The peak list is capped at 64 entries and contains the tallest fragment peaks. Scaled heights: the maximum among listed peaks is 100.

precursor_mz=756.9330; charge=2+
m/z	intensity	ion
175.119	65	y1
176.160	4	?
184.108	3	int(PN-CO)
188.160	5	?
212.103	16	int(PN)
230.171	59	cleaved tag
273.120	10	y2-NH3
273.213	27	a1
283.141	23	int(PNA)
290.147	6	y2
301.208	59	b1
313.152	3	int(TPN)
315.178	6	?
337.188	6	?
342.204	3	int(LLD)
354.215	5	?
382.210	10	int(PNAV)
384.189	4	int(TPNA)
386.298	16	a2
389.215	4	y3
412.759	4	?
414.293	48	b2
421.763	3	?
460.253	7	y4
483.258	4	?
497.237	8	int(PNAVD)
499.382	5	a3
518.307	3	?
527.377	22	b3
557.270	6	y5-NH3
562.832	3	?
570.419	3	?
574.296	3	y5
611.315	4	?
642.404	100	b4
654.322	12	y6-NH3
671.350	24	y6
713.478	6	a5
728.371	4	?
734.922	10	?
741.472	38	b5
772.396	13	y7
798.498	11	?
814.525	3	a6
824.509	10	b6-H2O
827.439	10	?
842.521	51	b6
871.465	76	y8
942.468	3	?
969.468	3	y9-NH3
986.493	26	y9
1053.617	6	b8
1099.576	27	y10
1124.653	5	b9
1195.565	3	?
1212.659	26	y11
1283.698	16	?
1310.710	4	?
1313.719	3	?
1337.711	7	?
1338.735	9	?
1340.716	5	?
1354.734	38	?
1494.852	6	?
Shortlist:
1) [TMT6plex]-ALLDVTPNAVDR (99%)
Modified residues: a TMT 6/10/11-plex tag on the N-terminus
Elemental formula: C63[13C]4H114N17[15N]O21
Monoisotopic mass: 1511.8510 Da
Error: +0.3 ppm
Matched intensity: 82%
Backbone bonds with an ion: 11 of 11
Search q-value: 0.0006
Protein: Tight junction protein 1 (TJP1, O97758)
Organism: Canis lupus
Termini: one end was not made by the enzyme

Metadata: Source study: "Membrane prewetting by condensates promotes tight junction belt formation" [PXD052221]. Sample source (organism): Canis lupus familiaris. Sample details: strain: MDCK-II. Digestion protease: trypsin. Data acquired on Orbitrap Fusion Lumos.